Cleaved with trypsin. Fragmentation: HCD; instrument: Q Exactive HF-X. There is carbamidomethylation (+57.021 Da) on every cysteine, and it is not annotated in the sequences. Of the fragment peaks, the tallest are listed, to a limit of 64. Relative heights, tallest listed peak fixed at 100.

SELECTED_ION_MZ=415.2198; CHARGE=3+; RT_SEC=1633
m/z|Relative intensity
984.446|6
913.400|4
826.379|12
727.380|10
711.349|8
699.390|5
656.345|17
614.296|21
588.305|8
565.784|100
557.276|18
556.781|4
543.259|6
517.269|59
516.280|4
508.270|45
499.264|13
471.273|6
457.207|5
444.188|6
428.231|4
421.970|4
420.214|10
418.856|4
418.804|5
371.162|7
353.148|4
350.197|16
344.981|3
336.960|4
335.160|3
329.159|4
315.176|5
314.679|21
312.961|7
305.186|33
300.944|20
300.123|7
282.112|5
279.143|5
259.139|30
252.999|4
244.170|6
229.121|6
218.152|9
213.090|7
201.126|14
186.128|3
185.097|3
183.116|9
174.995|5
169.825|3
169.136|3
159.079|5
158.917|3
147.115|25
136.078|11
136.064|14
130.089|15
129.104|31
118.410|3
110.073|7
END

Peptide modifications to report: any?
Nope.

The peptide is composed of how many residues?
A total of 12 residues.

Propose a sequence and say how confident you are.
LDGRDVAPDSAK
Estimated probability: 99%

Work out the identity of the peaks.
147.115 = y1 +K, 218.152 = y2 +A, 305.186 = y3 +S, 420.214 = y4 +D, 517.269 = y5 +P, 259.139 = y5++, 588.305 = y6 +A, 508.270 = y10++, 565.784 = y11++ +D, 229.121 = b2 +LD, 557.276 = b5 +GRD, 279.143 = b5++, 656.345 = b6 +V, 727.380 = b7 +A, 129.104 = y1-H2O, 130.089 = y1-NH3, 499.264 = y10-H2O++, 556.781 = y11-H2O++, 201.126 = a2, 699.390 = a7, 159.079 = int SA, 213.090 = int PD, 282.112 = int PDS-H2O, 300.123 = int PDS, 329.159 = int DGR, 371.162 = int APDS, 428.231 = int GRDV, 444.188 = int DGRD